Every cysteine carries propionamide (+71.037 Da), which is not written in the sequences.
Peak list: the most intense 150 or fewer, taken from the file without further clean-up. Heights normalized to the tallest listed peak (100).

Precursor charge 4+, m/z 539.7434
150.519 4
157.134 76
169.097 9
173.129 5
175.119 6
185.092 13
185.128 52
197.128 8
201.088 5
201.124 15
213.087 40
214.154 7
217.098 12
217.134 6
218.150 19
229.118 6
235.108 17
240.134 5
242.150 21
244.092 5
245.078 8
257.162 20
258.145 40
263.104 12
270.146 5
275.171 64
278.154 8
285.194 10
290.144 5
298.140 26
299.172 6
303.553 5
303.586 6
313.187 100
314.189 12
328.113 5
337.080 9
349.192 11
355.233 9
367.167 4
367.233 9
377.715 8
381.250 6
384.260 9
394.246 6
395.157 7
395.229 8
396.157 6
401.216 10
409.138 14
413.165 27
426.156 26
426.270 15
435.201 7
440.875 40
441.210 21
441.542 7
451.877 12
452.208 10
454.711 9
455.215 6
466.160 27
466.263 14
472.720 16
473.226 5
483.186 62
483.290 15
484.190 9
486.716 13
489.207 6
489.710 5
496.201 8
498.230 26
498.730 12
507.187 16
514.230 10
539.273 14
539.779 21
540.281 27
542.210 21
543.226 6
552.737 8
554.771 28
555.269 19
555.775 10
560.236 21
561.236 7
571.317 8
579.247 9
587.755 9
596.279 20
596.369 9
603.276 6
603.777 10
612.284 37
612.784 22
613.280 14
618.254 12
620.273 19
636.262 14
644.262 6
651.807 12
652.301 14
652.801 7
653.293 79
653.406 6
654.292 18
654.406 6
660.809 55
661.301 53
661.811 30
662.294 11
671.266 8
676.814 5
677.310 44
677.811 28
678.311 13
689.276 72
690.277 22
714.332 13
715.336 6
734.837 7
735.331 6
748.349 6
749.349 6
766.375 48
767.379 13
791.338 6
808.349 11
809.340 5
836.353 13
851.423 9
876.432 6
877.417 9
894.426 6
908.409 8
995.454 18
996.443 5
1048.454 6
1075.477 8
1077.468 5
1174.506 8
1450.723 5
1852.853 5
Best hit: FPAEDEFPDLSGHNNHMAK (99%)
Mods: none
Formula: C94H134N26O31S
Calculated mass: 2154.9429 Da
Precursor mass error: +0.7 ppm
Cleavages seen: 10 of 18
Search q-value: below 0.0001
Taxon: Bos taurus
Stretches of unproven order: F1-D5, G12-H13, N14-H16, A18-K19
Assignments:
m/z 201.124: y2-NH3
m/z 217.134: a2
m/z 218.150: y2
m/z 240.134: internal LSG-H2O
m/z 258.145: internal LSG
m/z 298.140: internal PAE
m/z 349.192: y3
m/z 413.165: internal PAED
m/z 440.875: y12+++
m/z 441.210: y12+++ 13C
m/z 441.542: y12+++ 13C2
m/z 454.711: y8++
m/z 455.215: y8++ 13C
m/z 498.230: y9++
m/z 498.730: y9++ 13C
m/z 542.210: internal PAEDE
m/z 554.771: y10++
m/z 555.269: y10++ 13C
m/z 555.775: y10++ 13C2
m/z 560.236: b5
m/z 561.236: b5 13C
m/z 603.276: y11-H2O++
m/z 603.777: y11-NH3++
m/z 612.284: y11++
m/z 612.784: y11++ 13C
m/z 651.807: y12-H2O++
m/z 652.301: y12-NH3++
m/z 652.801: y12-NH3++ 13C
m/z 660.809: y12++
m/z 671.266: b6-H2O
m/z 689.276: b6
m/z 690.277: b6 13C
m/z 714.332: y6
m/z 715.336: y6 13C
m/z 808.349: a7
m/z 836.353: b7
m/z 908.409: y8
m/z 995.454: y9
m/z 996.443: y18-NH3++

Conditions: Sample species: Bos taurus. Recorded for this sample: strain: German Holstein; material: kidney cortex and medulla; medium: total mixed ration, 15% crude protein. Proteolysis was carried out with trypsin. Tandem mass spectra were obtained on Q Exactive HF.